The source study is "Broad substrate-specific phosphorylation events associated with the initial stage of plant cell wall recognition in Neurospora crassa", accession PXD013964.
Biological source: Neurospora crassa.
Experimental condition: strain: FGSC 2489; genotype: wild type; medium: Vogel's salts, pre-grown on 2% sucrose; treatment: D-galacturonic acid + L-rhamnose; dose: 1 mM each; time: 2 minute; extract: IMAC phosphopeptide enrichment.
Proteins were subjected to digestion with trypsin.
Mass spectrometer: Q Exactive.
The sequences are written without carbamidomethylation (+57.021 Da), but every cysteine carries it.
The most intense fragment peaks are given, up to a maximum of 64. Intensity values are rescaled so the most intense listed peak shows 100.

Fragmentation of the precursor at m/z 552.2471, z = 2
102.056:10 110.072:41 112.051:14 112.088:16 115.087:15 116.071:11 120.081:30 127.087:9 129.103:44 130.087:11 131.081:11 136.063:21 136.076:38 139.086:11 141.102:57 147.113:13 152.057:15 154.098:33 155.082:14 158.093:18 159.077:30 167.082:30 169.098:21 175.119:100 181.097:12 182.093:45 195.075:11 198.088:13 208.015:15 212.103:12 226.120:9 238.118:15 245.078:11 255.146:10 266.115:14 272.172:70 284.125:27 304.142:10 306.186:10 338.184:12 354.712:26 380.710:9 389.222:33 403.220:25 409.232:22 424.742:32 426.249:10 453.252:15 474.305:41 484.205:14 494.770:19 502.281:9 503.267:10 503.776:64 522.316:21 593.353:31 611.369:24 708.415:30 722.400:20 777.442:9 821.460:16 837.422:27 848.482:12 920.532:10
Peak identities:
m/z 175.119: y1
m/z 272.172: y2
m/z 409.232: y3
m/z 522.316: y4
m/z 593.353: y5
m/z 722.400: y6
m/z 837.422: y7
m/z 158.093: y1-NH3
m/z 255.146: y2-NH3
m/z 169.098: b2-H3PO4
m/z 284.125: b3-H3PO4
m/z 484.205: b5-H3PO4
m/z 102.056: immonium E
m/z 110.072: immonium H
m/z 112.088: immonium R-NH3
Matches: {"S(ph)VDEALHPR": 0.99}
Formula: C43H71N14O18P; Explained intensity: 31%; From protein: SH3 domain-containing protein (NCU07012, Q7S8D4); Measured neutral mass: 1102.480 Da; Order not shown by the fragments: S1-V2